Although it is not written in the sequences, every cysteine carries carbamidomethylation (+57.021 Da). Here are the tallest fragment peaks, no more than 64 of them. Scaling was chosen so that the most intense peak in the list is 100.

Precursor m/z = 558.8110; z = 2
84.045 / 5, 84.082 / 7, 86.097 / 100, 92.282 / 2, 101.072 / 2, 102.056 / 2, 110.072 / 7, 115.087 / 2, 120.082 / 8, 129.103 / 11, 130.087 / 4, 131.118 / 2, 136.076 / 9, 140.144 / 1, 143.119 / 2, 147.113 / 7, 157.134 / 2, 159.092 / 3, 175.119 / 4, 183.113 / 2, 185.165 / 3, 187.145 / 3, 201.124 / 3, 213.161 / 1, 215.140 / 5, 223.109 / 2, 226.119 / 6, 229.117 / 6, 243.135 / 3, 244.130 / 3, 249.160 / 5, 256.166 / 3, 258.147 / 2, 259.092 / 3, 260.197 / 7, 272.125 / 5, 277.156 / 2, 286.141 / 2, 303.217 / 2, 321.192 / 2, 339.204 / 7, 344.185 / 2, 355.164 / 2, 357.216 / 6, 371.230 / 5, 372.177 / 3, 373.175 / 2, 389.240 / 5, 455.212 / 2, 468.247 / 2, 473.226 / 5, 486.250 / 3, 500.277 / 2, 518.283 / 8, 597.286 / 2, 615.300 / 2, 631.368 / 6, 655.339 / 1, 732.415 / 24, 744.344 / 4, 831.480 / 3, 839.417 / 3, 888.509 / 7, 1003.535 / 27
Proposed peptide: LDGVTLEELK
Match confidence: near certain, 99%
PTMs: none
Chemical formula: C49H85N11O18
Precursor mass error: +0.0 ppm
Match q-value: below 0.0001
From protein: Uncharacterized protein (FUG_LOCUS431686, A0A2H3FJ05)
Protein positions: 210-219
Taxon: Gibberella zeae
Explained peaks:
84.045 / 5 E-H2O immonium, 84.082 / 7 K-NH3 immonium, 86.097 / 100 L/I immonium, 92.282 / 2 ?, 101.072 / 2 ?, 102.056 / 2 E immonium, 110.072 / 7 ?, 115.087 / 2 ?, 120.082 / 8 ?, 129.103 / 11 y(1)-H2O, 130.087 / 4 y(1)-NH3, 131.118 / 2 ?, 136.076 / 9 ?, 140.144 / 1 ?, 143.119 / 2 ?, 147.113 / 7 y(1), 157.134 / 2 ?, 159.092 / 3 ?, 175.119 / 4 ?, 183.113 / 2 ?, 185.165 / 3 ?, 187.145 / 3 internal TL-CO, 201.124 / 3 a(2), 213.161 / 1 ?, 215.140 / 5 internal TL, 223.109 / 2 ?, 226.119 / 6 ?, 229.117 / 6 b(2), 243.135 / 3 internal LE, 244.130 / 3 ?, 249.160 / 5 ?, 256.166 / 3 ?, 258.147 / 2 a(3), 259.092 / 3 internal EE, 260.197 / 7 y(2), 272.125 / 5 internal DGV, 277.156 / 2 ?, 286.141 / 2 b(3), 303.217 / 2 ?, 321.192 / 2 ?, 339.204 / 7 ?, 344.185 / 2 internal TLE, 355.164 / 2 ?, 357.216 / 6 ?, 371.230 / 5 y(3)-H2O, 372.177 / 3 internal LEE, 373.175 / 2 internal DGVT, 389.240 / 5 y(3), 455.212 / 2 ?, 468.247 / 2 b(5)-H2O, 473.226 / 5 internal TLEE, 486.250 / 3 ?, 500.277 / 2 y(4)-H2O, 518.283 / 8 y(4), 597.286 / 2 ?, 615.300 / 2 ?, 631.368 / 6 y(5), 655.339 / 1 ?, 732.415 / 24 y(6), 744.344 / 4 ?, 831.480 / 3 y(7), 839.417 / 3 b(8)-H2O, 888.509 / 7 y(8), 1003.535 / 27 y(9)

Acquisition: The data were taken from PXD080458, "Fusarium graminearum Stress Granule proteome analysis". Source organism: Fusarium graminearum. The sample: extract: stress granule-enriched fraction. The protease used was trypsin. Data were collected on Q Exactive.